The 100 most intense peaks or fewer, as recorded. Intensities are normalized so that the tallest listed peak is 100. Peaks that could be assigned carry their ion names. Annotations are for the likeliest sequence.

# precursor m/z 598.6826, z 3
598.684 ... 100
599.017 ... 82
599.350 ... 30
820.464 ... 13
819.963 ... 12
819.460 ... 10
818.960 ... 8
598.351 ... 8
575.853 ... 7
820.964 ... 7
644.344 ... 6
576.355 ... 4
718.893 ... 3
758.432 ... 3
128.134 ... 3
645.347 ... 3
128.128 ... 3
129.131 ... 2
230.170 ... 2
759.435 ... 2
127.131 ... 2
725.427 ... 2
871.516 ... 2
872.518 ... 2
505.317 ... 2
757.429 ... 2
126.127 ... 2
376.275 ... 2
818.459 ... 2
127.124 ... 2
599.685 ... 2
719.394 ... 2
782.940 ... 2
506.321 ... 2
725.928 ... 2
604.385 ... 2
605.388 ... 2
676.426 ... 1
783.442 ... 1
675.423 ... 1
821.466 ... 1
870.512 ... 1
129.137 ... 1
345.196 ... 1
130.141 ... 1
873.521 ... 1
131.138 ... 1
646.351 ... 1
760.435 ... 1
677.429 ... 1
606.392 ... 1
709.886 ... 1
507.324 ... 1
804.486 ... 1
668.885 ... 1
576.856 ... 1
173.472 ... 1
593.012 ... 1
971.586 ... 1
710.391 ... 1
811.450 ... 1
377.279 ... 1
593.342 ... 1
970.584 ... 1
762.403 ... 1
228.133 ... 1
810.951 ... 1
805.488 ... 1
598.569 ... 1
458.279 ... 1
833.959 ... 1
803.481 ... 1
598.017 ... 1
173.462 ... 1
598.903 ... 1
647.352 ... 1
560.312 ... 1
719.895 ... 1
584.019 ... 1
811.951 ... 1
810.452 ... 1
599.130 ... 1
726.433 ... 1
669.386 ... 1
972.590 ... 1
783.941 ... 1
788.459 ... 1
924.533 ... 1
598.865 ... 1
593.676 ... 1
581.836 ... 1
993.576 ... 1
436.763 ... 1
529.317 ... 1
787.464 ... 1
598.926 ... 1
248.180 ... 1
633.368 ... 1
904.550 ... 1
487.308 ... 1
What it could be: unknown

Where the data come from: The sample originates from Thermochaetoides thermophila. The sample: strain: CGMCC 3.17990; material: mycelium; medium: CCM medium; time: 3 days growth; temperature: 30, 50 and 55 °C mixed in one TMT set; fraction: 4. Peptides were produced with trypsin as the protease. Acquisition: HCD on Q Exactive Plus.